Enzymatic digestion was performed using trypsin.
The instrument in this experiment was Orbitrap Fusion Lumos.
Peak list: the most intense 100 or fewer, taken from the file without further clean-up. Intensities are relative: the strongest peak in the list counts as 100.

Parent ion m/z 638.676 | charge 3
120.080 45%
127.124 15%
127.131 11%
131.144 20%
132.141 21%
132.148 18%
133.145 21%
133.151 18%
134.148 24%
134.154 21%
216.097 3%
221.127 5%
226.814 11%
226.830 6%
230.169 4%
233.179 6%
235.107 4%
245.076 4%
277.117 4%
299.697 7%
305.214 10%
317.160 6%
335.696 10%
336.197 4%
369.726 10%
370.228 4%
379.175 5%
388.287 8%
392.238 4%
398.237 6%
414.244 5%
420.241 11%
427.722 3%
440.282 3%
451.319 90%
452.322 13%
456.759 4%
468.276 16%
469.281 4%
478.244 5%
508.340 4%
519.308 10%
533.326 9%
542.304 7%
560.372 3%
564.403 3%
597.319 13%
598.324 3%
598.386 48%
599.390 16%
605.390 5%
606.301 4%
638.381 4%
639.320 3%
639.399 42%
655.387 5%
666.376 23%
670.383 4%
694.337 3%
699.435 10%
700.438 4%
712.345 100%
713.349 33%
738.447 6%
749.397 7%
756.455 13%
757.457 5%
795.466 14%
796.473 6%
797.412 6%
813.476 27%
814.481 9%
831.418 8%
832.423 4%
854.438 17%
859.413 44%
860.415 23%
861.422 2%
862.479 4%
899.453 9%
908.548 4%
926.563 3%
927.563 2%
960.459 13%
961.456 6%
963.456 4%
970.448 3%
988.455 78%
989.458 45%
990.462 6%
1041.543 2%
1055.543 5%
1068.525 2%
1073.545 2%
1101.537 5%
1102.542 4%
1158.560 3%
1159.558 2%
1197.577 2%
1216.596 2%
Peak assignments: 120.080 -> F immonium | 127.124 -> reporter | 127.131 -> reporter | 131.144 -> reporter | 132.141 -> reporter | 132.148 -> reporter | 133.145 -> reporter | 133.151 -> reporter | 134.148 -> reporter | 134.154 -> reporter | 216.097 -> internal GGT | 245.076 -> internal ED | 277.117 -> internal FE | 299.697 -> y2^2 | 305.214 -> cleaved tag | 369.726 -> y4-18^2 | 370.228 -> y4-18^2 iso1 | 398.237 -> y5-18^2 | 440.282 -> a1 | 451.319 -> y1 | 452.322 -> y1 iso1 | 468.276 -> b1 | 469.281 -> b1 iso1 | 597.319 -> b2 | 598.324 -> b2 iso1 | 598.386 -> y2 | 599.390 -> y2 iso1 | 694.337 -> b3-18 | 699.435 -> y3 | 700.438 -> y3 iso1 | 712.345 -> b3 | 713.349 -> b3 iso1 | 738.447 -> y4-18 | 756.455 -> y4 | 757.457 -> y4 iso1 | 795.466 -> y5-18 | 796.473 -> y5-18 iso1 | 813.476 -> y5 | 814.481 -> y5 iso1 | 831.418 -> a4 | 832.423 -> a4 iso1 | 859.413 -> b4 | 860.415 -> b4 iso1 | 861.422 -> b4 iso2 | 908.548 -> y6-18 | 926.563 -> y6 | 927.563 -> y6 iso1 | 960.459 -> a5 | 961.456 -> a5 iso1 | 970.448 -> b5-18 | 988.455 -> b5 | 989.458 -> b5 iso1 | 990.462 -> b5 iso2 | 1073.545 -> a6 | 1101.537 -> b6 | 1102.542 -> b6 iso1 | 1158.560 -> b7 | 1159.558 -> b7 iso1 | 1197.577 -> b8-18
Top candidate: (tmtpro)-YEDFELGGTFK(tmtpro), very high
PTMs: a TMTpro tag on the N-terminus and a TMTpro tag on K11; Chemical formula: C77[13C]14H134N14[15N]4O26; Intensity explained: 77%; Cleavages seen: 10 of 10; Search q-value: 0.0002; Measured neutral mass: 1913.006 Da
Apparently also in the isolation window: (tmtpro)-DVFMGVDELQVGM(ox)R, charge 3, m/z 639.33; its peaks: 379.175 -> y3 | 478.244 -> y4 | 519.308 -> b2 | 606.301 -> y5 | 666.376 -> b3 | 797.412 -> b4 | 854.438 -> b5 | 963.456 -> y8 | 1068.525 -> b7